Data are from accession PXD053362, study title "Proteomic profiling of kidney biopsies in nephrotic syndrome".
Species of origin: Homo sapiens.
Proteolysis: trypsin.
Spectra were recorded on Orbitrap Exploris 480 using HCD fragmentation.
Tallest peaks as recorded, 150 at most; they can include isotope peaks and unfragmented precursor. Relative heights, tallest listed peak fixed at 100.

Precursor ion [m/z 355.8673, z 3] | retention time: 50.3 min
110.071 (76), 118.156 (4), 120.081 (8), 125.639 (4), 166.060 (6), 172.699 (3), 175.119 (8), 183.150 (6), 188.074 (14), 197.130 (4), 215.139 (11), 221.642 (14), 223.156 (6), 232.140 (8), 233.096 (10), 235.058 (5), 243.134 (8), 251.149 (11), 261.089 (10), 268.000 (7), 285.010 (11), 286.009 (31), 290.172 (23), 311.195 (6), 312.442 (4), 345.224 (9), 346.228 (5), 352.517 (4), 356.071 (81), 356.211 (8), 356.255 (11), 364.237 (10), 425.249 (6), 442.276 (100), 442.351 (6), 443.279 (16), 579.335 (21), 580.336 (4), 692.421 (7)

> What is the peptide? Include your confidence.
MELLHPLGR
Estimated probability: 99%
Close rivals: none found

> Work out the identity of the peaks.
175.119 [y1], 232.140 [y2], 345.224 [y3], 442.276 [y4], 221.642 [y4++], 579.335 [y5], 290.172 [y5++], 692.421 [y6], 261.089 [b2], 425.249 [y4-NH3], 233.096 [a2], 215.139 [int EL-CO], 223.156 [int LH-CO], 243.134 [int EL], 251.149 [int LH], 364.237 [int LLH], 110.071 [imm H], 346.228 [y3 iso1], 443.279 [y4 iso1], 580.336 [y5 iso1]

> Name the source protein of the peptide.
Methylmalonyl-CoA epimerase, mitochondrial (MCEE, Q96PE7), residues 96 to 104.

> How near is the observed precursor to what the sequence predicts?
We calculate m/z 355.8673, so the error is 0.0 ppm.